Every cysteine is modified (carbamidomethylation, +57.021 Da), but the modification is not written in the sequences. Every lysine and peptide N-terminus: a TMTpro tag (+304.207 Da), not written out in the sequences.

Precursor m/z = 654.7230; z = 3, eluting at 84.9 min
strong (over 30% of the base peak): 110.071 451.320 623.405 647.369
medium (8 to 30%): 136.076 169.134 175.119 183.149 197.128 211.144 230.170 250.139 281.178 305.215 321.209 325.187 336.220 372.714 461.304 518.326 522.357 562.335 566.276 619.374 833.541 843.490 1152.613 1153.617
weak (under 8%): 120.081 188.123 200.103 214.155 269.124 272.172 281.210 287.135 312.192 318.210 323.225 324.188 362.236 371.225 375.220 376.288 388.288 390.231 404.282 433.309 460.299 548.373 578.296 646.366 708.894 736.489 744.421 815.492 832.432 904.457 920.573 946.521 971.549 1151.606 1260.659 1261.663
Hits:
1. GVGEPVQASPITAK: 99%
Mods: only the fixed ones
Theoretical neutral mass: 1961.1443 Da
Mass error: +1.5 ppm
Explained intensity: 57%
Backbone bonds with an ion: 13 of 13
Protein: Titin (TTN, Q8WZ42)
Position in protein: 14791-14804
Termini: one end was not made by the enzyme
What each peak is: 451.32: y1; 522.36: y2; 623.41: y3; 736.49: y4; 833.54: y5; 920.57: y6; 362.24: b1; 461.30: b2; 518.33: b3; 647.37: b4; 744.42: b5; 843.49: b6; 971.55: b7; 433.31: a2; 619.37: a4; 815.49: a6; 169.13: internal PV-CO; 183.15: internal PI-CO; 197.13: internal PV; 200.10: internal QA; 211.14: internal PI; 269.12: internal QAS-H2O; 287.14: internal QAS; 312.19: internal PIT; 325.19: internal PVQ; 305.22: cleaved tag

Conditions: Sampled organism(s): Homo sapiens. For digestion, trypsin was used. Instrument: Orbitrap Exploris 480, HCD.